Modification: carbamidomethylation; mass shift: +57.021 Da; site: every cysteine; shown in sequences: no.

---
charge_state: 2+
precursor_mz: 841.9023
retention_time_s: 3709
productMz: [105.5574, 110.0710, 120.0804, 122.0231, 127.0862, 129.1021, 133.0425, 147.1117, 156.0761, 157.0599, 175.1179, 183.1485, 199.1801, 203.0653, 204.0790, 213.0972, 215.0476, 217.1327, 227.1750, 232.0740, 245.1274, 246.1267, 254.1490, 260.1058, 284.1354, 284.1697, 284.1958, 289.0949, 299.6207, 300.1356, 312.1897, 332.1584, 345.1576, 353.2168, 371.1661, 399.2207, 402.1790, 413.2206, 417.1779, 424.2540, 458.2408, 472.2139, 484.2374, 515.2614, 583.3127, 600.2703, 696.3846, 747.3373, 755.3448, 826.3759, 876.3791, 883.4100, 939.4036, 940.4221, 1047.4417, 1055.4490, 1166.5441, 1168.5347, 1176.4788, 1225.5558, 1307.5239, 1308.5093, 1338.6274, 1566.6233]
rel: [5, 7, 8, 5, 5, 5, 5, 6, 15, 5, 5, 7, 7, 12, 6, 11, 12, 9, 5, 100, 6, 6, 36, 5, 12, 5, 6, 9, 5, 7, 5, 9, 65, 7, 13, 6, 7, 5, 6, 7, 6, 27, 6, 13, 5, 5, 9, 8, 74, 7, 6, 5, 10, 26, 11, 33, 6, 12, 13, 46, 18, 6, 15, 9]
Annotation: 156.0761 y1 +H; 213.0972 y2 +G; 284.1354 y3 +A; 371.1661 y4 +S; 472.2139 y5 +T; 755.3448 y7 +PW; 826.3759 y8 +A; 883.4100 y9 +G; 940.4221 y10 +G; 1055.4490 y11 +D; 1168.5347 y12 +L; 1225.5558 y13 +G; 1338.6274 y14 +I; 232.0740 b2 +AC; 345.1576 b3 +I; 458.2408 b4 +I; 515.2614 b5 +G; 204.0790 a2; 199.1801 int. II-CO; 227.1750 int. II; 284.1958 int. IIG; 399.2207 int. IGLD; 110.0710 immonium H; 133.0425 immonium C(cam)
ID: ACIIGLDGGAPWTSAGH
Estimated probability: 0.99
PTMs: only the fixed ones
Precursor mass error: +1.1 ppm
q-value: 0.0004
Protein match: Profilin (LOC116295971, A0A6P8HWP0)
Protein positions: 26-42
Measured neutral mass: 1681.790 Da
Peptide ends: one end was not made by the enzyme
Order not shown by the fragments: A1-C2, P11-W12

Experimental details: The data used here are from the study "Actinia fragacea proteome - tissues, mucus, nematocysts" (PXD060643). Sample: Actinia fragacea. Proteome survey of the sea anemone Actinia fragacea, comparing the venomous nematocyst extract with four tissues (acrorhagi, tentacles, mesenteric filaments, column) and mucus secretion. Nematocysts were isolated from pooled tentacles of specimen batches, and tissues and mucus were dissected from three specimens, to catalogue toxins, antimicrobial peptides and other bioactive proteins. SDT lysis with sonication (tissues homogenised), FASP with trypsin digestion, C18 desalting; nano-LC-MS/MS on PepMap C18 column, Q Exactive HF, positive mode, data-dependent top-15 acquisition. Conditions of this sample: extract: SDT buffer protein extract, trypsin digest. Cleavage enzyme: trypsin. Spectrometer: Q Exactive HF.